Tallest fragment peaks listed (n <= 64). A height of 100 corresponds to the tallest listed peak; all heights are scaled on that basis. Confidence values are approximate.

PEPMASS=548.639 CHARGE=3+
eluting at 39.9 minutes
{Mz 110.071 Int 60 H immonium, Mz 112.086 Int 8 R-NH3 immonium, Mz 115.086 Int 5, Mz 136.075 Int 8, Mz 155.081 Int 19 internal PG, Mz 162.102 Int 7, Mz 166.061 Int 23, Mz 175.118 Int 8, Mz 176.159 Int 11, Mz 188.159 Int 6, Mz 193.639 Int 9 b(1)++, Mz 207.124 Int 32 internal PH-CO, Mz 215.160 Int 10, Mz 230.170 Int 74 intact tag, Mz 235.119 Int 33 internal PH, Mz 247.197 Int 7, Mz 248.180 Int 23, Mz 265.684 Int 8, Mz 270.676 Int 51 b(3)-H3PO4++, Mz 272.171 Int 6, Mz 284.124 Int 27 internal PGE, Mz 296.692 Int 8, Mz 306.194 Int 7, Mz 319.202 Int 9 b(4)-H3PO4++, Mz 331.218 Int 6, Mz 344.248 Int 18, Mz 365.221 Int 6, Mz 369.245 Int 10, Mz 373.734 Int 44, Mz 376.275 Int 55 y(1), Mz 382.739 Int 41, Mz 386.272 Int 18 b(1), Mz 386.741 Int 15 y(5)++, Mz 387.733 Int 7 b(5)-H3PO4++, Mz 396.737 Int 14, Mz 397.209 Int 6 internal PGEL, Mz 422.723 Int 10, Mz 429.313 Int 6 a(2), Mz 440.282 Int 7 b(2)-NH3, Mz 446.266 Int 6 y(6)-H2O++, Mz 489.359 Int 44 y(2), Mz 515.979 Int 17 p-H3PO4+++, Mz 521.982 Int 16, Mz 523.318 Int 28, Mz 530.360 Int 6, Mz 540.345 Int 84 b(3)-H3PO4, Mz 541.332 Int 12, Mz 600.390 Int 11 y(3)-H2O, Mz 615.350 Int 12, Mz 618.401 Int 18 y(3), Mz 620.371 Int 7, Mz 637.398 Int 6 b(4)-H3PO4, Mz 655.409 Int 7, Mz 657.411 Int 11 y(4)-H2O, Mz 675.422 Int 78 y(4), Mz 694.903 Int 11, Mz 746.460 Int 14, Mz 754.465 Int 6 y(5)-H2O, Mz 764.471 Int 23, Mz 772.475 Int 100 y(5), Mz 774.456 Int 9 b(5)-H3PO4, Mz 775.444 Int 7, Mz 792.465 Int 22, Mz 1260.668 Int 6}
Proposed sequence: (tmt)-RAT(ph)PHPGELK(tmt) (99%)
Modifications: a TMT 6/10/11-plex tag on the N-terminus, phosphorylation on T3 and a TMT 6/10/11-plex tag on K10
Chemical formula: C64[13C]8H121N18[15N]2O21P
Share of listed intensity explained: 64%
Bond coverage: 6 of 9
Protein: Leucine-rich repeat-containing protein 1 (LRRC1, Q9BTT6)
Species: Homo sapiens
Observed mass: 1642.895 Da

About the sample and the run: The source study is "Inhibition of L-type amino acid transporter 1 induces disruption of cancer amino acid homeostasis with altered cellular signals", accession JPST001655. Organism(s): Homo sapiens. Recorded for this sample: material: biliary tract cancer cells; strain: KKU-100; time: 30 min; extract: Fe(III)-IMAC phosphopeptide enrichment. Digestion of the proteins employed trypsin. The mass spectrometer used for acquisition was Q Exactive.